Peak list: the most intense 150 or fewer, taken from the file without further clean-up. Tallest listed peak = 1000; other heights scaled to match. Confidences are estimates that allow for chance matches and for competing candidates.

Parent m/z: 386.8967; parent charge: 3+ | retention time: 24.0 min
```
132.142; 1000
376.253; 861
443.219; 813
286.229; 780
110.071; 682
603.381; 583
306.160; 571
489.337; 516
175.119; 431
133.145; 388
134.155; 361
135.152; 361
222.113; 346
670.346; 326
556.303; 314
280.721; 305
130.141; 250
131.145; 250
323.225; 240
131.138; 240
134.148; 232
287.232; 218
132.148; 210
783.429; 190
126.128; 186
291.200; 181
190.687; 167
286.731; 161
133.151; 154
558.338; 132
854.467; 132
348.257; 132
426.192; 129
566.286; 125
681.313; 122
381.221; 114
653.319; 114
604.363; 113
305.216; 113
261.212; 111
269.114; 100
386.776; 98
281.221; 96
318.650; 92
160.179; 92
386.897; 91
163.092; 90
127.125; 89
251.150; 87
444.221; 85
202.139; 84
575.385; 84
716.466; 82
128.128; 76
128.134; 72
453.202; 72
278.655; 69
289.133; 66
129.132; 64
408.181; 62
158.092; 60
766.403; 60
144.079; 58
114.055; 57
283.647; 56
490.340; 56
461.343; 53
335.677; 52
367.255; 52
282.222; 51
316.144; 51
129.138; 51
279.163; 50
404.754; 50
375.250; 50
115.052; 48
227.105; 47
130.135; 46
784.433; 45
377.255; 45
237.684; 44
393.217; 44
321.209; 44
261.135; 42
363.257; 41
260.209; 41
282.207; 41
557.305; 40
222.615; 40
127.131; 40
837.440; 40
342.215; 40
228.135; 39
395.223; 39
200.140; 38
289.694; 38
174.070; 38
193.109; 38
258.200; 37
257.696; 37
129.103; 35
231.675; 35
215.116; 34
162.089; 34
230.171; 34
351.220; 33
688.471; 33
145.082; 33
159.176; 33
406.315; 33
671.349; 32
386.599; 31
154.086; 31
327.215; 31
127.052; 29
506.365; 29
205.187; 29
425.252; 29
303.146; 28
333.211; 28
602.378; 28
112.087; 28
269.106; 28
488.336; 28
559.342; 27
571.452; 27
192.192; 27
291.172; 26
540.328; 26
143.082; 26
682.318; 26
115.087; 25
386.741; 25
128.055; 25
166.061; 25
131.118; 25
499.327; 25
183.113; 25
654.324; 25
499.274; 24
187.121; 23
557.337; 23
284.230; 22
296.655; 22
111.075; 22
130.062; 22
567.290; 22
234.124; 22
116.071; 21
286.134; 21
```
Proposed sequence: [TMTpro]-ALNLHMR
Probability correct: 99%
Mods: a TMTpro tag on the N-terminus
Chemical formula: C44[13C]7H88N14[15N]2O12S
Calculated monoisotopic mass: 1157.6664 Da
Explained intensity: 66%
Bonds covered: 6 of 6
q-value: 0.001
From protein: D-glutamate cyclase, mitochondrial (Dglucy, Q8BH86)
Neutral mass: 1157.668 Da
Peak identities: 110.071 = imm. H, 111.075 = imm. H iso1, 112.087 = imm. R-NH3, 126.128 = reporter, 127.125 = reporter, 127.131 = reporter, 128.128 = reporter, 128.134 = reporter, 129.132 = reporter, 129.138 = reporter, 130.135 = reporter, 130.141 = reporter, 131.138 = reporter, 131.145 = reporter, 132.142 = reporter, 132.148 = reporter, 133.145 = reporter, 133.151 = reporter, 134.148 = reporter, 134.155 = reporter, 135.152 = reporter, 158.092 = y1-NH3, 175.119 = y1, 200.140 = internal-LN-CO, 222.113 = y3++, 222.615 = y3++ iso1, 228.135 = internal-LN, 251.150 = internal-LH, 269.106 = internal-HM, 278.655 = y4++, 289.133 = y2-NH3, 305.216 = intact tag, 306.160 = y2, 335.677 = y5++, 348.257 = a1, 376.253 = b1, 377.255 = b1 iso1, 381.221 = prec-NH3+++, 386.897 = prec+++, 426.192 = y3-NH3, 443.219 = y3, 444.221 = y3 iso1, 461.343 = a2, 489.337 = b2, 490.340 = b2 iso1, 556.303 = y4, 557.305 = y4 iso1, 575.385 = a3, 603.381 = b3, 653.319 = y5-NH3, 654.324 = y5-NH3 iso1, 670.346 = y5, 671.349 = y5 iso1, 688.471 = a4, 716.466 = b4, 766.403 = y6-NH3, 783.429 = y6, 784.433 = y6 iso1

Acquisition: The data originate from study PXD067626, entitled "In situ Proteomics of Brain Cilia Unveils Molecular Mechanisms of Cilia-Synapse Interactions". Sample: Mus musculus. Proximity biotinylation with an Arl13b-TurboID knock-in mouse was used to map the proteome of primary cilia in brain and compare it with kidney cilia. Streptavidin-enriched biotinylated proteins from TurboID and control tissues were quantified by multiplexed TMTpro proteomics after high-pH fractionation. Experimental condition: extract: streptavidin-enriched biotinylated proteins; fraction: fraction 1. The protease used was trypsin. The method of fragmentation was HCD.